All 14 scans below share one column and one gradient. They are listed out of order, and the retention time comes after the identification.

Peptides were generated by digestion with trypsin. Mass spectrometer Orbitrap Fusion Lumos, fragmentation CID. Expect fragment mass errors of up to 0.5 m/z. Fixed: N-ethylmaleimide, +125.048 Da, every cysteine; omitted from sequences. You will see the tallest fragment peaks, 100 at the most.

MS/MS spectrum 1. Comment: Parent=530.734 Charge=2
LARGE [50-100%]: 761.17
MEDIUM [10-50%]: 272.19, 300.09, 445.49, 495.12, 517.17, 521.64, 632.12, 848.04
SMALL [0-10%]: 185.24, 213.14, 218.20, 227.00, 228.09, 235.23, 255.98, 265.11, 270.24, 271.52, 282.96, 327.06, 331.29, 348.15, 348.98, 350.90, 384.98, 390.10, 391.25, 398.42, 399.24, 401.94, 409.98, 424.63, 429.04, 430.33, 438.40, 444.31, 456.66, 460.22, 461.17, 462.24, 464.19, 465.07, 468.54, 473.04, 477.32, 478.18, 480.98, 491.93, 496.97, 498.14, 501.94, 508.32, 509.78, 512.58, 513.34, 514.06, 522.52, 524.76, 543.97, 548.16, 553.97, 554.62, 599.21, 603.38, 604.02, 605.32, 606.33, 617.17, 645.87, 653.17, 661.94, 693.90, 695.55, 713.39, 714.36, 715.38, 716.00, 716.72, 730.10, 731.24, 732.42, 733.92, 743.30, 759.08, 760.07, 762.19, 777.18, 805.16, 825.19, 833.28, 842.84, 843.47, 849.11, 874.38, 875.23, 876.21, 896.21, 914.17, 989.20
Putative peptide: ACEDGEIAK 99%
Fragment annotation: 218.20 -> y2, 272.19 -> a2, 282.96 -> b2-NH3, 300.09 -> b2, 331.29 -> y3, 429.04 -> b3, 495.12 -> y8²⁺, 517.17 -> y5, 521.64 -> p-H2O²⁺, 543.97 -> b4, 632.12 -> y6, 730.10 -> b6, 743.30 -> y7-H2O, 761.17 -> y7, 762.19 -> y7 M+1, 896.21 -> b8-H2O, 914.17 -> b8, 989.20 -> y8
tR = 11.9 min

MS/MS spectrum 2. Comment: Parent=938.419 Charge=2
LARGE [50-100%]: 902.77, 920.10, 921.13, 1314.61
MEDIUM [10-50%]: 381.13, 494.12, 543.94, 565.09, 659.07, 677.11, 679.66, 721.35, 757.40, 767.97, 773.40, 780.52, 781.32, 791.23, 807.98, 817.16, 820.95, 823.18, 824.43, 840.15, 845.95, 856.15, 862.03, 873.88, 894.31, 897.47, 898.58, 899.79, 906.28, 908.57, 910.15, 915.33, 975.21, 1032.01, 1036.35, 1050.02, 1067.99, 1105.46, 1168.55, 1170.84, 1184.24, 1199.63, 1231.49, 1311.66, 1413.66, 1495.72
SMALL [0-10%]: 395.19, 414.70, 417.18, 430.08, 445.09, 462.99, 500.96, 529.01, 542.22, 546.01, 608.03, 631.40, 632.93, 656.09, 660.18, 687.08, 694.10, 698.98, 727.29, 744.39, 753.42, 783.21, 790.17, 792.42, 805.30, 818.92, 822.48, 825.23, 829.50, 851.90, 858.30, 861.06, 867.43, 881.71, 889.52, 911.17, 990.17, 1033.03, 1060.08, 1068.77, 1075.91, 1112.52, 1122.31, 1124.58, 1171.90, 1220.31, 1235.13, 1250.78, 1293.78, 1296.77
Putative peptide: EGEFVDYDINEALSM(+15.99)K 99%
Fragment annotation: 381.13 -> y3, 445.09 -> b4-H2O, 462.99 -> b4, 494.12 -> y4, 565.09 -> y5, 677.11 -> b6, 694.10 -> y6, 791.23 -> y7-NH3, 792.42 -> y7-NH3 M+1, 840.15 -> b7, 873.88 -> y15²⁺, 921.13 -> y8, 1036.35 -> y9, 1199.63 -> y10, 1311.66 -> b11, 1314.61 -> y11, 1413.66 -> y12, 1495.72 -> b13
tR = 82.9 min

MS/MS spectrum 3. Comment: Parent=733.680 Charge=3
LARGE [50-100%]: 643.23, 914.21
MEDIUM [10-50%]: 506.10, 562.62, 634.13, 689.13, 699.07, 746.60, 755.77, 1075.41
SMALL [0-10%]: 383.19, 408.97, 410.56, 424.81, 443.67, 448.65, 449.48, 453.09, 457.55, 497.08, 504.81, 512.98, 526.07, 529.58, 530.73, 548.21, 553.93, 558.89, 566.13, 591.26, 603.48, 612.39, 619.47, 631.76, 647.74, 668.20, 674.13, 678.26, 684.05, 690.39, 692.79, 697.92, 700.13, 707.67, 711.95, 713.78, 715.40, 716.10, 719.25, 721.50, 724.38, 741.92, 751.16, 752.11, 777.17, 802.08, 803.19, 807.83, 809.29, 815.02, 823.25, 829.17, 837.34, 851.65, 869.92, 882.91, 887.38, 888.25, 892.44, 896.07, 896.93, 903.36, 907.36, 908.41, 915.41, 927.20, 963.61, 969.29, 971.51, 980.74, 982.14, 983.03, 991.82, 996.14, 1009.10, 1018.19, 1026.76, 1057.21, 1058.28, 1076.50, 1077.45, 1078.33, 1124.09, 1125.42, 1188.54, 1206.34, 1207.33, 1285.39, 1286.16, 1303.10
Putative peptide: DTEAHFNVPLGDTLYTYDK 99%
Fragment annotation: 506.10 -> b9²⁺, 562.62 -> b10²⁺, 591.26 -> b11²⁺, 634.13 -> y11-H2O²⁺, 643.23 -> y11²⁺, 689.13 -> y5, 690.39 -> b13-H2O²⁺, 699.07 -> b13²⁺, 746.60 -> b14-H2O²⁺, 755.77 -> b14²⁺, 802.08 -> y6, 803.19 -> y6 M+1, 837.34 -> b15²⁺, 903.36 -> y7, 914.21 -> b8, 915.41 -> b8 M+1, 1075.41 -> y9, 1076.50 -> y9 M+1, 1285.39 -> y11
tR = 87.2 min

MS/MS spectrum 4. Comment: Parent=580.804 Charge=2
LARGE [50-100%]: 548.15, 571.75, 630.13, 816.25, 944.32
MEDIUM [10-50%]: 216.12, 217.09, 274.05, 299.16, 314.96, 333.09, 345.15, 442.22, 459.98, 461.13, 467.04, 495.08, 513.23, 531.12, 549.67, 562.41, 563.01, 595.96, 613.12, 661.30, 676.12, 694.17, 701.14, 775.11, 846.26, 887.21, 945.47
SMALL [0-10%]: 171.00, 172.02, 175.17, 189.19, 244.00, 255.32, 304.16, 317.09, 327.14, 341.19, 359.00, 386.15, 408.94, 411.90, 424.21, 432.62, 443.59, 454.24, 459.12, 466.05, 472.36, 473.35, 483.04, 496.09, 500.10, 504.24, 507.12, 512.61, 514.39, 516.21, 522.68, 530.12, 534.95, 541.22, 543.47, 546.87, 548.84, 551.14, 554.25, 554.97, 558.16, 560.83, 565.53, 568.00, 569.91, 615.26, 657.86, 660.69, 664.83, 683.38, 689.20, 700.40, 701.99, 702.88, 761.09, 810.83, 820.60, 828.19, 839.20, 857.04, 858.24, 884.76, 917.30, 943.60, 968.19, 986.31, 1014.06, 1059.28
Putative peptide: TNVANISQTGR 99%
Fragment annotation: 216.12 -> b2, 314.96 -> b3, 333.09 -> y3, 386.15 -> b4, 483.04 -> b5-NH3, 500.10 -> b5, 531.12 -> y5-NH3, 548.15 -> y5, 571.75 -> p-H2O²⁺, 613.12 -> b6, 661.30 -> y6, 700.40 -> b7, 775.11 -> y7, 846.26 -> y8, 986.31 -> b10
tR = 10.6 min

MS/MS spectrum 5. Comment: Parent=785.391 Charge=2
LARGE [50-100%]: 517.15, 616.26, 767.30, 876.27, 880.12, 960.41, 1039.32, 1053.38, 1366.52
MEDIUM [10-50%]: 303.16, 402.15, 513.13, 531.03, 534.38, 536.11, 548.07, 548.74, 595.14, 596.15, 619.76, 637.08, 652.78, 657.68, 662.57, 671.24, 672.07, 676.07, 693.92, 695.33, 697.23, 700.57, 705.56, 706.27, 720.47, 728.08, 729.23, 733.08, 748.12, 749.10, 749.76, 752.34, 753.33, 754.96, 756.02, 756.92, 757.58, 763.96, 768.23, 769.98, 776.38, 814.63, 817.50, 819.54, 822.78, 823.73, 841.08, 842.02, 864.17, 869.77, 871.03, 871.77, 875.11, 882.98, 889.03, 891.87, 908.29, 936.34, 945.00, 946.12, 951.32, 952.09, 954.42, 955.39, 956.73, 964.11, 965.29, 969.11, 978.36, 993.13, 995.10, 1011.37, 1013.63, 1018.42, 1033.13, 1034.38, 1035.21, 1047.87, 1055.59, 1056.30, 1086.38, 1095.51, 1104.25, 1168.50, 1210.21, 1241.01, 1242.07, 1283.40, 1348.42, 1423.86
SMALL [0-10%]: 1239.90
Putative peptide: ASQDEYFLVDVVGK 99%
Fragment annotation: 303.16 -> y3, 402.15 -> y4 or b4, 513.13 -> b5-H2O, 517.15 -> y5, 531.03 -> b5, 616.26 -> y6, 676.07 -> b6-H2O, 693.92 -> b6, 706.27 -> y12²⁺, 729.23 -> y7, 749.76 -> y13²⁺, 776.38 -> p-H2O²⁺, 841.08 -> b7, 876.27 -> y8, 936.34 -> b8-H2O, 954.42 -> b8, 955.39 -> b8 M+1, 1039.32 -> y9, 1053.38 -> b9, 1168.50 -> y10, 1283.40 -> y11, 1348.42 -> b12-H2O, 1366.52 -> b12
tR = 87.0 min

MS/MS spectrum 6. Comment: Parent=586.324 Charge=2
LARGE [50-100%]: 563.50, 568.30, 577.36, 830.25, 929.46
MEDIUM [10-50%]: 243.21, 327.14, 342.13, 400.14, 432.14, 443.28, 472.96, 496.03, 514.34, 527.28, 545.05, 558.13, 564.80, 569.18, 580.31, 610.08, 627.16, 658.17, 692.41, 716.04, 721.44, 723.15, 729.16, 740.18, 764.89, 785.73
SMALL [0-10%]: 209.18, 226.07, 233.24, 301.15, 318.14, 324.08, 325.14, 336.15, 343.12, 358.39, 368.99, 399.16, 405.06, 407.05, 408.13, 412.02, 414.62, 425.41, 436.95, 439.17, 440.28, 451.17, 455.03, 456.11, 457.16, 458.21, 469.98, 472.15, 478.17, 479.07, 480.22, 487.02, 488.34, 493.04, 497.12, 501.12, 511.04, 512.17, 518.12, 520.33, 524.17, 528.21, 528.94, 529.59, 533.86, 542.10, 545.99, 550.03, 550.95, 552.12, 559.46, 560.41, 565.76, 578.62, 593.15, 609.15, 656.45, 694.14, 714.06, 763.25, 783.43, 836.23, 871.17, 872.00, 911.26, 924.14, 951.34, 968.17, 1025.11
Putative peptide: NQVTALLNNGK 99%
Fragment annotation: 226.07 -> b2-NH3, 243.21 -> b2, 318.14 -> y3, 324.08 -> b3-H2O, 342.13 -> b3, 432.14 -> y4, 443.28 -> b4, 496.03 -> b5-H2O, 545.05 -> y5, 545.99 -> y5 M+1, 577.36 -> p-H2O²⁺, 609.15 -> b6-H2O, 610.08 -> b6-NH3, 627.16 -> b6, 658.17 -> y6, 723.15 -> b7-NH3, 729.16 -> y7, 740.18 -> b7, 830.25 -> y8, 836.23 -> b8-H2O, 911.26 -> y9-H2O, 929.46 -> y9, 951.34 -> b9-NH3
tR = 32.0 min

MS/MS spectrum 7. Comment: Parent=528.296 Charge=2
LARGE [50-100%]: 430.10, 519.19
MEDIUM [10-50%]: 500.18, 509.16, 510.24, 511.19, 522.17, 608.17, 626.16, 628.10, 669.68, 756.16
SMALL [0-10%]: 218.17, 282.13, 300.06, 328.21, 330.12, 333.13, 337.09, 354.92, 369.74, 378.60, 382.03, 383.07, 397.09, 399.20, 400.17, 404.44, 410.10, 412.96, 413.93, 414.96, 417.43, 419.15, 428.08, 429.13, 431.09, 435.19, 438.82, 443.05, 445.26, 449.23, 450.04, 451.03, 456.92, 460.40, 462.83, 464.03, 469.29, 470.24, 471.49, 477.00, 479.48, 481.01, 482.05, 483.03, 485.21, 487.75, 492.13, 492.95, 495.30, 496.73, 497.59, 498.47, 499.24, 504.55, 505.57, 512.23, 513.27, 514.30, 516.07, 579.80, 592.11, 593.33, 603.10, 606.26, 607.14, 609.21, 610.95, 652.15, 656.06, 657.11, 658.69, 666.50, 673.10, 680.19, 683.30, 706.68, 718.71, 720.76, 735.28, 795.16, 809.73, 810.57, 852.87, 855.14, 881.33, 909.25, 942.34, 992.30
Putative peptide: EGIQVVPSAR 99%
Fragment annotation: 300.06 -> b3, 333.13 -> y3, 410.10 -> b4-H2O, 428.08 -> b4, 430.10 -> y4, 431.09 -> y4 M+1, 435.19 -> y8²⁺, 509.16 -> b5-H2O, 519.19 -> p-H2O²⁺, 608.17 -> b6-H2O, 626.16 -> b6, 628.10 -> y6, 756.16 -> y7, 881.33 -> b9
tR = 26.9 min

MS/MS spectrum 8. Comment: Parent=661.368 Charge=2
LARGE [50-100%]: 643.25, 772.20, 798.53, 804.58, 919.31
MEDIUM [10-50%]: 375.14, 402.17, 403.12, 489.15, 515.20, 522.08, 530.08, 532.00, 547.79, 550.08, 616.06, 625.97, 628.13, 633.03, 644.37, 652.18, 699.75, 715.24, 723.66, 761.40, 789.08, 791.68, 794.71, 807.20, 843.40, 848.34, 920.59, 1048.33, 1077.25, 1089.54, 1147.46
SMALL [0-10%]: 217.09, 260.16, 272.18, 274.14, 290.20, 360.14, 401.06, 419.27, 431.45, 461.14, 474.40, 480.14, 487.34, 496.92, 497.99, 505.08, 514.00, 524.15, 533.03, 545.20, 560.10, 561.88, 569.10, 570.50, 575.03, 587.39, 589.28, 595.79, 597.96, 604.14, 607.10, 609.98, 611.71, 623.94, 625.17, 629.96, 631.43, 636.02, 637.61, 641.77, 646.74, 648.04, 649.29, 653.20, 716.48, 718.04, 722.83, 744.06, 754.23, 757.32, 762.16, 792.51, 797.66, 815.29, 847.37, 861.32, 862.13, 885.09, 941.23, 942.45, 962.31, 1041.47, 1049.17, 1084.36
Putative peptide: MTGLFGSLLQVR 99%
Fragment annotation: 274.14 -> y2, 402.17 -> y3, 515.20 -> y4, 522.08 -> a5, 532.00 -> b5-H2O, 533.03 -> b5-H2O M+1, 545.20 -> y10²⁺, 550.08 -> b5, 595.79 -> y11²⁺, 607.10 -> b6, 628.13 -> y5, 652.18 -> p-H2O²⁺, 715.24 -> y6, 772.20 -> y7, 807.20 -> b8, 919.31 -> y8, 1048.33 -> b10, 1049.17 -> b10 M+1, 1089.54 -> y10, 1147.46 -> b11
tR = 106.9 min

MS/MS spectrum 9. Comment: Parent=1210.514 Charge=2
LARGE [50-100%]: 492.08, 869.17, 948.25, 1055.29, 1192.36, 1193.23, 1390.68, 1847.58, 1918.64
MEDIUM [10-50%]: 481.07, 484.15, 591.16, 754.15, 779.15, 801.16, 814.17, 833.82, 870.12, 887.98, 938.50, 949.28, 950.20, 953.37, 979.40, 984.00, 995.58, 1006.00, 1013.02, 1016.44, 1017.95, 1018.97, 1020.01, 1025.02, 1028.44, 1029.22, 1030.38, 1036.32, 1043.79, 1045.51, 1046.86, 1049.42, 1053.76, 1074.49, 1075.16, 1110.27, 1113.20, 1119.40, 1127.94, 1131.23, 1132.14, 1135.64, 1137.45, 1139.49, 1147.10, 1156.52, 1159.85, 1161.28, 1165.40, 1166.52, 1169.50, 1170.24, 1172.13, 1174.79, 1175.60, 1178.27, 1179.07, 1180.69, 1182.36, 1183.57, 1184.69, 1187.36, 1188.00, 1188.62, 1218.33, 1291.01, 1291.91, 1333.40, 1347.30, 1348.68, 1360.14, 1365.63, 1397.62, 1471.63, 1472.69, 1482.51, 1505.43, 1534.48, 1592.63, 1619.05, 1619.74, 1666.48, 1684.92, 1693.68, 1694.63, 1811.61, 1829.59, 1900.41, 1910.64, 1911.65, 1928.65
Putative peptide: SIAVMACNDGDYWDYVSGGSGK 99%
Fragment annotation: 484.15 -> b5-H2O, 492.08 -> y6, 591.16 -> y7, 754.15 -> y8, 801.16 -> b7, 869.17 -> y9, 870.12 -> y9 M+1, 1030.38 -> b9, 1055.29 -> y10, 1218.33 -> y11, 1333.40 -> y12, 1365.63 -> b12, 1390.68 -> y13, 1505.43 -> y14, 1534.48 -> b13-NH3, 1666.48 -> b14, 1811.61 -> b15-H2O, 1829.59 -> b15, 1847.58 -> y16, 1910.64 -> b16-H2O, 1918.64 -> y17, 1928.65 -> b16
tR = 103.2 min

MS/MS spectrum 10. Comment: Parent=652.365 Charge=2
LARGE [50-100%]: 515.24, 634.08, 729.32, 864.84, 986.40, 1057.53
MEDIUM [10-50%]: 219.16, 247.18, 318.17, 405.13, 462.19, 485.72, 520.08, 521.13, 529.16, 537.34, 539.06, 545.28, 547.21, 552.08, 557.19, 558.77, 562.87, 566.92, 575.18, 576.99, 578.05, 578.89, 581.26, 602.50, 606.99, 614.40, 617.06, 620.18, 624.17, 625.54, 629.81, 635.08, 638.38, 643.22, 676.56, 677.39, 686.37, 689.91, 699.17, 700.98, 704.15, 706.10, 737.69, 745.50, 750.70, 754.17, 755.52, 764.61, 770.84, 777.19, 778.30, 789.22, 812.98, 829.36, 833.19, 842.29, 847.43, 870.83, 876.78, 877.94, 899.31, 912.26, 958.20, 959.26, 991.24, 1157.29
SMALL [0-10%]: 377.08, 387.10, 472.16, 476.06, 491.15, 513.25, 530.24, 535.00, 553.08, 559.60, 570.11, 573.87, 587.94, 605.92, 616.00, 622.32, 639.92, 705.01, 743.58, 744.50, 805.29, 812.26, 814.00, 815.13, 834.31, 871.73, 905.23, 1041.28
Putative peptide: FVASGIDVPTGLK 99%
Fragment annotation: 219.16 -> a2, 247.18 -> b2, 318.17 -> b3, 377.08 -> a4, 387.10 -> b4-H2O, 405.13 -> b4, 462.19 -> b5, 515.24 -> y5, 557.19 -> b6-H2O, 575.18 -> b6, 614.40 -> y6, 643.22 -> p-H2O²⁺, 729.32 -> y7, 789.22 -> b8, 842.29 -> y8, 899.31 -> y9, 986.40 -> y10, 1057.53 -> y11
tR = 70.5 min

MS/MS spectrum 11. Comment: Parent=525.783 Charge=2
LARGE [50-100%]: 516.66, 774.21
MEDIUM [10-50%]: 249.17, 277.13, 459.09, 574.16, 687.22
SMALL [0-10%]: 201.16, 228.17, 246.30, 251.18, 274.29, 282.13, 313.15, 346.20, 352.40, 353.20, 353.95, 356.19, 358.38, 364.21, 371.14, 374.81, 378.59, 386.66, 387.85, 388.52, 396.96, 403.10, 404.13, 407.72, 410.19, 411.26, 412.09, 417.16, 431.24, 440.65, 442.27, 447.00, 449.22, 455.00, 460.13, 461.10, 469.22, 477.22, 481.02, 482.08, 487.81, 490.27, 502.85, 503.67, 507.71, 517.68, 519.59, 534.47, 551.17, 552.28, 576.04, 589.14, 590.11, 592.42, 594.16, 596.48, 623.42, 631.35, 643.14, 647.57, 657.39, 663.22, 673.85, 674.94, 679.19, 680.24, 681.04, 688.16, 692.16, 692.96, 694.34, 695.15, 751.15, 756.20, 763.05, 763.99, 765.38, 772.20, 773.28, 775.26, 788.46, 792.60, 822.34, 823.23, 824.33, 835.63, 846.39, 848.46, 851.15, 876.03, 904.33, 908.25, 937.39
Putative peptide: IYSLGENVR 99%
Fragment annotation: 249.17 -> a2, 274.29 -> y2, 277.13 -> b2, 346.20 -> b3-H2O, 364.21 -> b3, 459.09 -> b4-H2O, 460.13 -> b4-H2O M+1, 477.22 -> b4, 516.66 -> p-H2O²⁺, 574.16 -> y5, 663.22 -> b6, 687.22 -> y6, 688.16 -> y6 M+1, 774.21 -> y7, 775.26 -> y7 M+1, 937.39 -> y8
tR = 25.3 min

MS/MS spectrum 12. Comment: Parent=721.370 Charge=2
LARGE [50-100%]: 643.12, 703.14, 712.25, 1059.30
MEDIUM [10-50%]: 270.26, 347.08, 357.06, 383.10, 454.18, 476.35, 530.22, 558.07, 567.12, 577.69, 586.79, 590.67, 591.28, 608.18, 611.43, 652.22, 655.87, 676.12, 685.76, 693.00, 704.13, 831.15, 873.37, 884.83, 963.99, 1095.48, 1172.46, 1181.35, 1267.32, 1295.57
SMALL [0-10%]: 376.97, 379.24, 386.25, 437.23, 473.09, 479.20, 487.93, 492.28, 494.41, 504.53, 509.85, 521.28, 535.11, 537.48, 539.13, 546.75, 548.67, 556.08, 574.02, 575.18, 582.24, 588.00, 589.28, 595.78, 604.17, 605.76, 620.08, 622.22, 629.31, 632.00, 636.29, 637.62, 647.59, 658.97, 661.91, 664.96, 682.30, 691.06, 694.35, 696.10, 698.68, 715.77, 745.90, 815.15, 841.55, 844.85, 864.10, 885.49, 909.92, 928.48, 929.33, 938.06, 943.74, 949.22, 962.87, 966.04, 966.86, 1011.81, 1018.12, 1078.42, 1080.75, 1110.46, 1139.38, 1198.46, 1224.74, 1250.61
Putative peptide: GVLICQNLEEAK 99%
Fragment annotation: 270.26 -> b3, 347.08 -> y3, 383.10 -> b4, 476.35 -> y4, 530.22 -> y8²⁺, 586.79 -> y9²⁺, 589.28 -> y5, 611.43 -> b5, 643.12 -> y10²⁺, 693.00 -> y11²⁺, 703.14 -> y6, 704.13 -> y6 M+1, 712.25 -> p-H2O²⁺, 831.15 -> y7, 1059.30 -> y8, 1078.42 -> b9-NH3, 1095.48 -> b9, 1172.46 -> y9, 1295.57 -> b11
tR = 65.9 min

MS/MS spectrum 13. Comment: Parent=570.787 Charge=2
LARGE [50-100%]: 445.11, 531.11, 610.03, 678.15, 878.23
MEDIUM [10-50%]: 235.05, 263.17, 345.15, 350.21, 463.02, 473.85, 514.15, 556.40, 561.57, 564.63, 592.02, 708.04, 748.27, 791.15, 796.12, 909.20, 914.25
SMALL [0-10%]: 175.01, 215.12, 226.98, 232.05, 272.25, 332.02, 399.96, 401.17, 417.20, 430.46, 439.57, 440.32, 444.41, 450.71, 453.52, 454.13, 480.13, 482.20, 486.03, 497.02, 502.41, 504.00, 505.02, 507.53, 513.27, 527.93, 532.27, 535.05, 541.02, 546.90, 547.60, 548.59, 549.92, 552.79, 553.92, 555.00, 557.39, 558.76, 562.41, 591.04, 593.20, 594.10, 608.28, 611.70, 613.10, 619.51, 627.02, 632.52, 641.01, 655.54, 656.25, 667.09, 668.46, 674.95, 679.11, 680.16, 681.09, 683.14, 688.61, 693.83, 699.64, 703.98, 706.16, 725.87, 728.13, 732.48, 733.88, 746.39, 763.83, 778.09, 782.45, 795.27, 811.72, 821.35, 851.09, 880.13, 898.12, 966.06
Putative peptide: DFSLFGELGR 99%
Fragment annotation: 175.01 -> y1, 235.05 -> a2, 332.02 -> b3-H2O, 345.15 -> y3, 439.57 -> y8²⁺, 445.11 -> b4-H2O, 463.02 -> b4, 514.15 -> y5-NH3, 531.11 -> y5, 532.27 -> y5 M+1, 561.57 -> p-H2O²⁺, 592.02 -> b5-H2O, 593.20 -> b5-H2O M+1, 610.03 -> b5, 667.09 -> b6, 678.15 -> y6, 679.11 -> y6 M+1, 778.09 -> b7-H2O, 791.15 -> y7, 796.12 -> b7, 878.23 -> y8, 909.20 -> b8
tR = 100.0 min

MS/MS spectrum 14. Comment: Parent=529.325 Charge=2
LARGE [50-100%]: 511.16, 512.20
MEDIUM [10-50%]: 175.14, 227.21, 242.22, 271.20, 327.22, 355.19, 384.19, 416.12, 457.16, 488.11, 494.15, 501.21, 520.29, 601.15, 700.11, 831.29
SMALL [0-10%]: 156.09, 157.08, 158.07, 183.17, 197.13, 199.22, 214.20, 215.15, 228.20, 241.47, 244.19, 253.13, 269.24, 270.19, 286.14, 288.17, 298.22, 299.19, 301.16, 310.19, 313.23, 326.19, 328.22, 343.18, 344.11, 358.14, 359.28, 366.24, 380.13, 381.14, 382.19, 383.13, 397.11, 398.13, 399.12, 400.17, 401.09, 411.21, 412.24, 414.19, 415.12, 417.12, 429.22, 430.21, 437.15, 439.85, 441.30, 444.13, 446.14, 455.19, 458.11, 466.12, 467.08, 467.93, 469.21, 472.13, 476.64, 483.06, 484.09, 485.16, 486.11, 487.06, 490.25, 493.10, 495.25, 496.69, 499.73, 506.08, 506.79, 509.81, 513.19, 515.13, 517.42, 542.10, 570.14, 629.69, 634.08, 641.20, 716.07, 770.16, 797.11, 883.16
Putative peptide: LLMVLAEIR 99%
Fragment annotation: 175.14 -> y1, 227.21 -> b2, 288.17 -> y2, 358.14 -> b3, 400.17 -> y3-NH3, 416.12 -> y7²⁺, 457.16 -> b4, 458.11 -> b4 M+1, 488.11 -> y4, 520.29 -> p-H2O²⁺, 570.14 -> b5, 601.15 -> y5, 641.20 -> b6, 700.11 -> y6, 831.29 -> y7
tR = 89.8 min